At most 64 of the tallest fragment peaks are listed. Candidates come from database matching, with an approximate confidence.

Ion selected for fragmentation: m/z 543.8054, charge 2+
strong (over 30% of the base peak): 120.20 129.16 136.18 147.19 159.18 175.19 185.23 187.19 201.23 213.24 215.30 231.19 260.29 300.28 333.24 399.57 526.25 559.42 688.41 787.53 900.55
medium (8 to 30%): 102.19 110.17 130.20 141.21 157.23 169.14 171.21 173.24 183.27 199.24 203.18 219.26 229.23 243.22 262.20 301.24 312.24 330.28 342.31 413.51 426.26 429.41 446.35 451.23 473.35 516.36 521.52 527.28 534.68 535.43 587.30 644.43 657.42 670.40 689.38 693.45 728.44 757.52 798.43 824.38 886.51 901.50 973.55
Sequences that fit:
1. GELVELLADK, probability 0.99
PTMs: none
Monoisotopic mass: 1085.5968 Da
Intensity explained: 36%
Backbone bonds with an ion: 8 of 9
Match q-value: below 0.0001
Stretches of unproven order: G1-E2
Annotated peaks:
- y1, 147.19
- y2, 262.20
- y3, 333.24
- y4, 446.35
- y5, 559.42
- y6, 688.41
- y7, 787.53
- y8, 900.55
- b2, 187.19
- b3, 300.28
- y1-H2O, 129.16
- y6-H2O, 670.40
- b2-H2O, 169.14
- a2, 159.18
- y6 13C, 689.38
- y8 13C, 901.50

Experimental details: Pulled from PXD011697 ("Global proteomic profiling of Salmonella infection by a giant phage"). Origin (species): Salmonella phage SPN3US. The sample: material: cells; medium: M9CA medium with glucose. The digestion used trypsin. Acquisition was done on Orbitrap Fusion Lumos. MS2 resolution: low (0.5 m/z tolerance).